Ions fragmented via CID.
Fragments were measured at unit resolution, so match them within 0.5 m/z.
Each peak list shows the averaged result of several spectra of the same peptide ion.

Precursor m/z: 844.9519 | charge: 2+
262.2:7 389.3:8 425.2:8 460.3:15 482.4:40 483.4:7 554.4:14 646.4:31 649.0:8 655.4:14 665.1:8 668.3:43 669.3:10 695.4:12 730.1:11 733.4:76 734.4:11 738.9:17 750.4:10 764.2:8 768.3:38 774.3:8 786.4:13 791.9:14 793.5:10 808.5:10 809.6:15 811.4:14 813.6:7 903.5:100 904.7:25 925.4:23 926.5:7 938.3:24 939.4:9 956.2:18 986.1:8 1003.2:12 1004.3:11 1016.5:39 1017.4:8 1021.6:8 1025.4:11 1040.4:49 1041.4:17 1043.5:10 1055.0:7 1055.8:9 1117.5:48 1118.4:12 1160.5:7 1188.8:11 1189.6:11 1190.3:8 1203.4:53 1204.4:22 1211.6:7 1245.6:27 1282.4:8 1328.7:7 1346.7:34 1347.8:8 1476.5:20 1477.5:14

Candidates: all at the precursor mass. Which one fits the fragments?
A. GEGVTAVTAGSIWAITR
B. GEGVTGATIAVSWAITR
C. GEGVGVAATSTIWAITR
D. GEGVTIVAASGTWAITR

It's B: GEGVTGATIAVSWAITR. b and y ions matched in the spectrum: 8 for A, 13 for B, 6 for C and 6 for D.

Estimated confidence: firm, 99%
Ions assigned:
903.5 → y8
733.4 → y6
1117.5 → y10
1016.5 → y9
768.3 → b9-18
1346.7 → y13
646.4 → y5
1245.6 → y12
460.3 → y4
554.4 → b7-18
655.4 → b8-18
786.4 → b9
1118.4 → y10+i
1188.8 → y11
734.4 → y6+i
1025.4 → b12-18
1043.5 → b12
389.3 → y3
1017.4 → y9+i
1347.8 → y13+i
665.1 → y13-18(2+)
1328.7 → y13-18
1211.6 → b13-18